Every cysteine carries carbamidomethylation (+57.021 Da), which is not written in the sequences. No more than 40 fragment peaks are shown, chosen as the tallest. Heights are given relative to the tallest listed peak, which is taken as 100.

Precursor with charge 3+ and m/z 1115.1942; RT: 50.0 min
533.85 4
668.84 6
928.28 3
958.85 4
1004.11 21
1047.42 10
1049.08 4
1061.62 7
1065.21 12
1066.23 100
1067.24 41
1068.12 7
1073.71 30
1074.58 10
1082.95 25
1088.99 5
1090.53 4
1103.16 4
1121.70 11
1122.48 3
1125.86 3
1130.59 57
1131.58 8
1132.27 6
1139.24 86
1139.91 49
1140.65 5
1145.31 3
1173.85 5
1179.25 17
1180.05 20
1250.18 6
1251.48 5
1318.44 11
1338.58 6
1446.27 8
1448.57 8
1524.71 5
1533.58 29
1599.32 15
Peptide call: DVDGFHPM[+15.9949]NVGNFFLGNESALPCTPYGIMK
Est. probability: 90%
Share of listed intensity explained: 69%
Bonds covered: 9 of 29
Source protein: Bifunctional protein FolD (folD, A0A2T5IKH1)
Location: 118-147
Species: Trichococcus patagoniensis
Fragment ions:
533.85 4 b5
668.84 6 ?
928.28 3 ?
958.85 4 ?
1004.11 21 b18^2
1047.42 10 b19^2
1049.08 4 ?
1061.62 7 ?
1065.21 12 ?
1066.23 100 y9
1067.24 41 y9 isotope
1068.12 7 ?
1073.71 30 b20-18^2
1074.58 10 ?
1082.95 25 b20^2
1088.99 5 ?
1090.53 4 ?
1103.16 4 ?
1121.70 11 ?
1122.48 3 ?
1125.86 3 ?
1130.59 57 b21-18^2 or b21-17^2
1131.58 8 ?
1132.27 6 ?
1139.24 86 b21^2
1139.91 49 ?
1140.65 5 ?
1145.31 3 ?
1173.85 5 ?
1179.25 17 y10
1180.05 20 ?
1250.18 6 y11
1251.48 5 ?
1318.44 11 b24^2
1338.58 6 ?
1446.27 8 b13
1448.57 8 ?
1524.71 5 ?
1533.58 29 b28^2
1599.32 15 b29^2

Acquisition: The analysed material came from Trichococcus patagoniensis. Sample conditions: strain: DSM 18806T; material: cells; treatment: growth at 30 °C; extract: French press lysate, in-gel tryptic digest; fraction: gel slice c. Cleavage enzyme: trypsin. Recorded with CID fragmentation (instrument: LTQ Orbitrap). Fragment m/z values are accurate only to about 0.5.